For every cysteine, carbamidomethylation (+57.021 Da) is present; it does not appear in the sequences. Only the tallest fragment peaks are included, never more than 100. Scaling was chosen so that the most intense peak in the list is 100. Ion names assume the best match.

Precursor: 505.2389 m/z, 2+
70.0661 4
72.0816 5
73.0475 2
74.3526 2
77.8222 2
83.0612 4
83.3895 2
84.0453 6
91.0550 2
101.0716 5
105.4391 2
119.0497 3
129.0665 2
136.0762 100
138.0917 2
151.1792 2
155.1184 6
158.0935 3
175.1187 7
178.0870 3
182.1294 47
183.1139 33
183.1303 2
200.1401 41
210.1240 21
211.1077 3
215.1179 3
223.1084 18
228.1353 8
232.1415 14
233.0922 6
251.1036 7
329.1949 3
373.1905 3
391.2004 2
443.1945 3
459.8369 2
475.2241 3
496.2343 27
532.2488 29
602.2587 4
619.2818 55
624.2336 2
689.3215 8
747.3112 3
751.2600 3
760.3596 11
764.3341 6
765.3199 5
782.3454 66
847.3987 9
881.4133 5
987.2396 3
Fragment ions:
ion	m/z
y1	175.12
y2	232.14
y4	475.22
y5	532.25
y6	619.28
y7	782.35
y8	881.41
b2	228.14
b3	391.20
y1-NH3	158.09
y6-NH3	602.26
y7-H2O	764.33
y7-NH3	765.32
b2-H2O	210.12
b2-NH3	211.11
b3-H2O	373.19
a1	101.07
a2	200.14
precursor-H2O 2+	496.23
internal YS-CO	223.11
internal YS-H2O	233.09
internal YS	251.10
imm V	72.08
imm E-H2O	84.05
imm Y	136.08
Suggested sequence: QVYSGNEGR (prob. 99%)
Mods: none; Molecular formula: C41H64N14O16; Mass error: +0.8 ppm; Explained intensity: 73%; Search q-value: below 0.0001; Species: Gibberella zeae; Residues whose order the peaks leave open: N6-E7

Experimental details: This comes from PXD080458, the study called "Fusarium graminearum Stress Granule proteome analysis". Source organism: Fusarium graminearum. Sample details: extract: stress granule-enriched fraction. For digestion, trypsin was used. Spectra from Q Exactive.